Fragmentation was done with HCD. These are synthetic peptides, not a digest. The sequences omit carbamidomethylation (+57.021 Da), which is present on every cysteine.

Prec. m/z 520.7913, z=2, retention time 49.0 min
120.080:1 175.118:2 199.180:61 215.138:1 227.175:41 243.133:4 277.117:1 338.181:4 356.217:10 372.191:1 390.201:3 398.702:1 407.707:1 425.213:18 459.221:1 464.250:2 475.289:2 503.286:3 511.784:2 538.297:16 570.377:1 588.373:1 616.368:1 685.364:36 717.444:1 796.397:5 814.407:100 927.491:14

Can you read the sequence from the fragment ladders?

A neutral mass of 1039.568 Da follows from the precursor at m/z 520.7913 with charge 2+.

y series, C-terminal residue first, counted from water plus a proton (19.018):
y1 175.118: +156.100 = R
y2 338.181: +163.063 = Y
y3 425.213: +87.032 = S
y4 538.297: +113.084 = L/I
y5 685.364: +147.067 = F
y6 814.407: +129.043 = E
y7 927.491: +113.084 = L/I
Last y ion to whole peptide (MH+): 113.08 = L/I

b ions in order from the N-terminus, measured from a proton (1.007):
b2 227.175: +226.168 = maybe L/I + L/I
b3 356.217: +129.042 = E
b4 503.286: +147.069 = F
b5 616.368: +113.082 = L/I
Taking water and the last b ion from MH+ leaves 406.20 = a gap that this step does not resolve

Match = LLEFLSYR, mass (calc.) = 1039.570 Da. The steps do not tell L from I, so the letters chosen there are not shown by the ladders.

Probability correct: 0.99
Fragment ions: 120.080 (imm F), 175.118 (y1), 199.180 (a2), 215.138 (internal LE-CO), 227.175 (b2), 243.133 (internal LE), 277.117 (internal EF), 338.181 (y2), 356.217 (b3), 372.191 (internal LEF-H2O), 390.201 (internal LEF), 398.702 (y6-H2O++), 407.707 (y6++), 425.213 (y3), 464.250 (y7++), 475.289 (a4), 503.286 (b4), 511.784 (precursor-H2O++), 538.297 (y4), 588.373 (a5), 616.368 (b5), 685.364 (y5), 796.397 (y6-H2O), 814.407 (y6), 927.491 (y7)